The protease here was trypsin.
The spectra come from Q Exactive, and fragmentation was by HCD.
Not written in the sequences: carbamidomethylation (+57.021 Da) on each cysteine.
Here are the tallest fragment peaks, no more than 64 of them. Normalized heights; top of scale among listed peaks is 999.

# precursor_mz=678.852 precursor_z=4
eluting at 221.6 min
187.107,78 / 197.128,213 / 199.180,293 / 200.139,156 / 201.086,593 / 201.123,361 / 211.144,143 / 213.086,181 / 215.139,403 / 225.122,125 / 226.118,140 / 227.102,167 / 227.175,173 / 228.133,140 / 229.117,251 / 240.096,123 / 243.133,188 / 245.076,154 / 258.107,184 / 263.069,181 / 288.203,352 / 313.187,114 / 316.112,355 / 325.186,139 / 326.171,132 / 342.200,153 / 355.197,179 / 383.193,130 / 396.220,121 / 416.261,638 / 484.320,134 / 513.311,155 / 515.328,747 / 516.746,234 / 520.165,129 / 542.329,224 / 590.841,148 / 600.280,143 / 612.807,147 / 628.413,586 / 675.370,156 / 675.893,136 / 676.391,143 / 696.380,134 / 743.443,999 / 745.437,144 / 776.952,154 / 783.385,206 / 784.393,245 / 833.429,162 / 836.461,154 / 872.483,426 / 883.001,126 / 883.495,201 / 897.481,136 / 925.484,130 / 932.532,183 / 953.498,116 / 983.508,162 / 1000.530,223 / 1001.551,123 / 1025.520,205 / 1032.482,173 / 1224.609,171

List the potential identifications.
AEDPEKILEQAIIDM[Oxidation]QEDLVQLR, very high, 99%

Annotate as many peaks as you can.
743.443 -> y6+ | 515.328 -> y4+ | 416.261 -> y3+ | 201.086 -> b2+ | 628.413 -> y5+ | 872.483 -> y7+ | 215.139 -> internal LE-CO | 201.123 -> internal ID-CO | 316.112 -> b3+ | 288.203 -> y2+ | 199.180 -> internal IL-CO | 229.117 -> internal ID | 783.385 -> b7+ | 1025.520 -> b9+ | 243.133 -> internal LE | 258.107 -> internal EQ | 263.069 -> internal DM[Oxidation] | 213.086 -> internal DP | 355.197 -> internal PEK | 227.175 -> internal IL | 1224.609 -> b11+ | 227.102 -> internal PE | 983.508 -> y8-NH3+ | 200.139 -> internal VQ-CO | 245.076 -> internal ED | 342.200 -> internal IID | 612.807 -> b11++ | 228.133 -> internal VQ | 383.193 -> b7-H2O++ | 225.122 -> internal LE-H2O | 240.096 -> internal EQ-H2O | 313.187 -> internal QAI

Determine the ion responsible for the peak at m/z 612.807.
Peak at m/z 612.807, assigned b11++: the first 11 residues (AEDPEKILEQA), charge 2+.

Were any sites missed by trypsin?
1, namely after K6.